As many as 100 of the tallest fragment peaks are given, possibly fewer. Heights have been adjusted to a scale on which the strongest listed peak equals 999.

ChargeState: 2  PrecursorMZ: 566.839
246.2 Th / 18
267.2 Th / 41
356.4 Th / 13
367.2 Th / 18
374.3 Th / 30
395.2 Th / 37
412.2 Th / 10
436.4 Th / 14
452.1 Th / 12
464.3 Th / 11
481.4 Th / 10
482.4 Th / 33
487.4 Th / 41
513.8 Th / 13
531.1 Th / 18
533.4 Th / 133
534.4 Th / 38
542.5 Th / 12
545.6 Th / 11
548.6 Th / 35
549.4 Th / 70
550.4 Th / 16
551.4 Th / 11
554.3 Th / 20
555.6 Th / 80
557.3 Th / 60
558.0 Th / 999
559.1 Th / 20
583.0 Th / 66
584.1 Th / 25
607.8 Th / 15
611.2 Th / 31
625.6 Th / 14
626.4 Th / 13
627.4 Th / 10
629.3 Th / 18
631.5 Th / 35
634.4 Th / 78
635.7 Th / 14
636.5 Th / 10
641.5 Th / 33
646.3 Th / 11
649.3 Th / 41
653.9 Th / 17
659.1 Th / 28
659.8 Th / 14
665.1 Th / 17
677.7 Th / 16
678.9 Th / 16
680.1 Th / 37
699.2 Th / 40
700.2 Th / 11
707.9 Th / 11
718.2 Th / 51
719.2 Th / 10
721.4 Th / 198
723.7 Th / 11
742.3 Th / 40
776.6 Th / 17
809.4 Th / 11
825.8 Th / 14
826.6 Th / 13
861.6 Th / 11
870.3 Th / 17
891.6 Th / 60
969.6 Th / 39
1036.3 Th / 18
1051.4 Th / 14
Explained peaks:
- y3, 374.3
- y4, 487.4
- y5, 634.4
- y6, 721.4
- y8, 891.6
- b4-NH3, 395.2
- b5-NH3, 482.4
- b9-NH3, 969.6
- prec-H2O^2, 558.0
Best match: QLGLSFLQVK
Probability correct: 0.99
Modified residues: none; Intensity explained: 51%; Backbone bonds with an ion: 5 of 9; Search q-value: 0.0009

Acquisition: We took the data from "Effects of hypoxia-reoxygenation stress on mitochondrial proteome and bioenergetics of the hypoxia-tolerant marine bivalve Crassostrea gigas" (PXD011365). The sample analysed here came from Magallana gigas. The sample: material: gill mitochondria. Enzyme used for proteolysis: trypsin. MS2 fragmentation method: CID. Expect fragment mass errors of up to 0.5 m/z.